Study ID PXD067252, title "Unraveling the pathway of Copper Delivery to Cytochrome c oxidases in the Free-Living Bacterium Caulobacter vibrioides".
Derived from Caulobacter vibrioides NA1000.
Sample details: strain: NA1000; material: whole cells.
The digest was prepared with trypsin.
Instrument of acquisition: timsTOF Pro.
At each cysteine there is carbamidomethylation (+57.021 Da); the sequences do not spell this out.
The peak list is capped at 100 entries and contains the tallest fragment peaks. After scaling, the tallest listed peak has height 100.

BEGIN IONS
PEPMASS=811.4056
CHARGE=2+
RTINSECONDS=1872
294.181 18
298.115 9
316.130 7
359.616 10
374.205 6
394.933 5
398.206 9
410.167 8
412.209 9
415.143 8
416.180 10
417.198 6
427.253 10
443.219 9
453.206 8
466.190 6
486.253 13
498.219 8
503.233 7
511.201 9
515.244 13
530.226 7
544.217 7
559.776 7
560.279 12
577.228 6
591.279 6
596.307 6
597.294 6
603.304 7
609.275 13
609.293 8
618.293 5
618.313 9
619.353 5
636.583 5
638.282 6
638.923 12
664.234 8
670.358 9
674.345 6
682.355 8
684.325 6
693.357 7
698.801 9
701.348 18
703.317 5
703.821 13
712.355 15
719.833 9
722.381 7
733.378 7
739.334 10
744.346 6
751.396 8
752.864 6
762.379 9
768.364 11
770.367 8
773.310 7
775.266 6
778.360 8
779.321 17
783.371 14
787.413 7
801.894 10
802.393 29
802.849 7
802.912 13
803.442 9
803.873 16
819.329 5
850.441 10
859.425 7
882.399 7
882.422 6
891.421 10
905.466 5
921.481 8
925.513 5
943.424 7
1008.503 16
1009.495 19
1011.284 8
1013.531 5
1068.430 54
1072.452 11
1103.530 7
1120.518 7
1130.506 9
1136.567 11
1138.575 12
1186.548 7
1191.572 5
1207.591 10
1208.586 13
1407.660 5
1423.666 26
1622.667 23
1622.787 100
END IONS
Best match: VVSEAQSAQIDEAFK
Probability correct: 99%
Modified residues: none
Monoisotopic mass: 1620.7995 Da
Precursor error: -1.8 ppm
Source protein: Bifunctional protein PutA (putA, A0A0H3C5Q1)
Location: 571-585
Neutral mass: 1620.797 Da
Specificity: one end was not made by the enzyme
Order taken from the database: S3-E4, D11-A13, F14-K15
Fragment annotation: y_2 at 294.181, internal-SEAQ at 416.180, y_7-17^2 at 417.198, b_5 at 486.253, y_10-18^2 at 559.776, y_10-17^2 at 560.279, y_5-18 at 591.279, b_6-18 at 596.307, b_6-17 at 597.294, y_5 at 609.293, b_7-17 at 684.325, b_7 at 701.348, y_13-17^2 at 703.821, y_6 at 722.381, y_14-18^2 at 752.864, p-18^2 at 802.393, y_7 at 850.441, b_9-18 at 882.422, y_8 at 921.481, y_9 at 1008.503, b_10 at 1013.531, y_10 at 1136.567, y_11 at 1207.591, y_11 M+1 at 1208.586, y_13 at 1423.666